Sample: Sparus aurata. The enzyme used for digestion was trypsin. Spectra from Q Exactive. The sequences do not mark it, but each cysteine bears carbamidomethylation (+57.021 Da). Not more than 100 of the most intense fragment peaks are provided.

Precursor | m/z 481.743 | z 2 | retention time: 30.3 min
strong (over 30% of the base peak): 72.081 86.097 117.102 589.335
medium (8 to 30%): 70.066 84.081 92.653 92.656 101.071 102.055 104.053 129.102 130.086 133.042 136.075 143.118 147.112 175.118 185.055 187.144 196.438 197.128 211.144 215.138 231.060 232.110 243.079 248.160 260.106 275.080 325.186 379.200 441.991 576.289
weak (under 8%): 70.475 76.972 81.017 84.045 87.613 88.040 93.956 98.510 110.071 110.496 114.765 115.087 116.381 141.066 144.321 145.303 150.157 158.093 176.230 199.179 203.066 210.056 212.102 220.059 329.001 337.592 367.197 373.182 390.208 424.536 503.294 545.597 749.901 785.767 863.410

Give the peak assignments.
y1+ (147.112) | y2+ (248.160) | y3+ (379.200) | y5+ (589.335) | y7+ (863.410) | b2+ (260.106) | y1-H2O+ (129.102) | y1-NH3+ (130.086) | a2+ (232.110) | int. NPI (325.186) | imm P (70.066) | imm V (72.081) | imm K-NH3 (84.081) | imm L/I (86.097) | imm M (104.053) | imm C(cam) (133.042)

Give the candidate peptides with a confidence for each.
1. VCNPIMTK (prob. 0.99)

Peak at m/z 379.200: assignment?
The identity of the m/z 379.200 peak is y3+: the last 3 residues (MTK), charge 1+.

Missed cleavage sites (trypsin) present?
No site was missed.

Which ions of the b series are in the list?
b2.

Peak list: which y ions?
y1, y2, y3, y5 and y7.